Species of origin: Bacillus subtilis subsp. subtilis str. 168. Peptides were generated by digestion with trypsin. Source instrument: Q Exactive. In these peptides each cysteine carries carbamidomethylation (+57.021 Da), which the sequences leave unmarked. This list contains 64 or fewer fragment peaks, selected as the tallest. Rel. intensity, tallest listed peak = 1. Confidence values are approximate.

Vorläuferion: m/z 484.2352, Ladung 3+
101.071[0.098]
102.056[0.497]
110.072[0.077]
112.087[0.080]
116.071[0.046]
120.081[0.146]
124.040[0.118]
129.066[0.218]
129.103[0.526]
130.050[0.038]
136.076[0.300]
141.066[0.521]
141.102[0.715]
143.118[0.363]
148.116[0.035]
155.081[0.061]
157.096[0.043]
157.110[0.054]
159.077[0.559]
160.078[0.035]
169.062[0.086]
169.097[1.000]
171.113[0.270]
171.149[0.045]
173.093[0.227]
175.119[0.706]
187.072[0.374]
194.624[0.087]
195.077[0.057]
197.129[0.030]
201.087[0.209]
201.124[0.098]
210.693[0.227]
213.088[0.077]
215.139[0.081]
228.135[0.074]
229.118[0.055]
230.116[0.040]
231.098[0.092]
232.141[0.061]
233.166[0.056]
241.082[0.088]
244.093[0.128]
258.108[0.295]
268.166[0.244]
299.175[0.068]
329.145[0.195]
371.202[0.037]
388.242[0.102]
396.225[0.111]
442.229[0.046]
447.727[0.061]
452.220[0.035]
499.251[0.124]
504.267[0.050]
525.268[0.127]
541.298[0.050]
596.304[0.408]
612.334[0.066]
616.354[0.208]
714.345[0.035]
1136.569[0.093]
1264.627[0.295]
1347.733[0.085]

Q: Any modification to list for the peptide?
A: No modification to report.

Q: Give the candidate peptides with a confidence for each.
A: GEGAELYDLDGRR (0.99)

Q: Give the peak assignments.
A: 175.119: y1 | 388.242: y3 | 194.624: y3++ | 616.354: y5 | 447.727: y7++ | 504.267: y8++ | 1136.569: y9 | 1264.627: y11 | 187.072: b2 | 244.093: b3 | 157.110: y1-H2O | 169.062: b2-H2O | 159.077: a2 | 258.108: int. EGA | 102.056: immonium E | 112.087: immonium R-NH3 | 136.076: immonium Y